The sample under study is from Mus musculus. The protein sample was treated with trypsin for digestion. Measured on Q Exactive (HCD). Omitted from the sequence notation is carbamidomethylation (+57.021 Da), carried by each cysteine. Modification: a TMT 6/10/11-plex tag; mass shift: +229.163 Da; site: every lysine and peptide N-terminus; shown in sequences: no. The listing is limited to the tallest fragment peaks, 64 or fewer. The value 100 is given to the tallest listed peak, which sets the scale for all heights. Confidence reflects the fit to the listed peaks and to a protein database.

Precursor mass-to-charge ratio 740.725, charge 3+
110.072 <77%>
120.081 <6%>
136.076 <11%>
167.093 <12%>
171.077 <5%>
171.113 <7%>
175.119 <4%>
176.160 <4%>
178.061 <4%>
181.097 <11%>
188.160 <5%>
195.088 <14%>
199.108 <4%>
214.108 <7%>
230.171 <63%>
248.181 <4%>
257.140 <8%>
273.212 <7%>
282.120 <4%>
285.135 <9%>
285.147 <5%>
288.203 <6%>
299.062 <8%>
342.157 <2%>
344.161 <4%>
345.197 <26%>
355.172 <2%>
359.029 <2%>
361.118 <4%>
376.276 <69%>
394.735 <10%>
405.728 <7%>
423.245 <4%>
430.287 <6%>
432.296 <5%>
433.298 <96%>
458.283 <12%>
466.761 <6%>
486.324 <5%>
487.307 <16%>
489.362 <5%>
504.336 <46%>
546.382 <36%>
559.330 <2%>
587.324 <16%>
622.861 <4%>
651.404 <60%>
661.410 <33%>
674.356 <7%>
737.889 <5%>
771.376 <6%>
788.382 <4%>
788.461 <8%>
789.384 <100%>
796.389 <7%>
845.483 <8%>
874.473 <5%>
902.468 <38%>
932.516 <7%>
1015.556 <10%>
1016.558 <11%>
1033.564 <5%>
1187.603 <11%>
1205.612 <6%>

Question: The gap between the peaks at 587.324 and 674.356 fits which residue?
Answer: The residue matching the gap of 87.032 is serine (S), residue mass 87.032.

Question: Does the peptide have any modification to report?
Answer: No reportable modification.

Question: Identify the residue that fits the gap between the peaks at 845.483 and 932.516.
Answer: Measured gap 87.033 versus residue mass 87.032: a match to serine (S).

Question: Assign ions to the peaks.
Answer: 376.276 [y1 +K], 504.336 [y2 +Q], 651.404 [y3 +F], 788.461 [y4 +H], 394.735 [y4^2], 845.483 [y5 +G], 423.245 [y5^2], 932.516 [y6 +S], 466.761 [y6^2], 1033.564 [y7 +T], 1205.612 [y9 +GD], 345.197 [b1 +D], 458.283 [b2 +L], 587.324 [b3 +E], 674.356 [b4 +S], 789.384 [b5 +D], 902.468 [b6 +I], 1015.556 [b7 +I], 1187.603 [b9 +GD], 486.324 [y2-18], 487.307 [y2-17], 771.376 [b5-18], 430.287 [a2], 559.330 [a3], 874.473 [a6], 167.093 [internal-GH-28], 171.113 [internal-IG], 195.088 [internal-GH], 257.140 [internal-HF-28], 282.120 [internal-SGH], 285.135 [internal-HF], 342.157 [internal-GHF], 110.072 [imm(H)], 120.081 [imm(F)], 230.171 [cleaved tag], 1016.558 [b7+i]

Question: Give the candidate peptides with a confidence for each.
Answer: {"DLESDIIGDTSGHFQK": 0.99}

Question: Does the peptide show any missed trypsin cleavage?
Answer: No missed cleavages.

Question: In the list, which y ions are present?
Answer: y1, y2, y3, y4, y5, y6, y7 and y9.

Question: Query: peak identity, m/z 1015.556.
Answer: That peak, m/z 1015.556, is b7: the first 7 residues (DLESDII), charge 1+.

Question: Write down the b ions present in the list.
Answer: b1, b2, b3, b4, b5, b6, b7 and b9.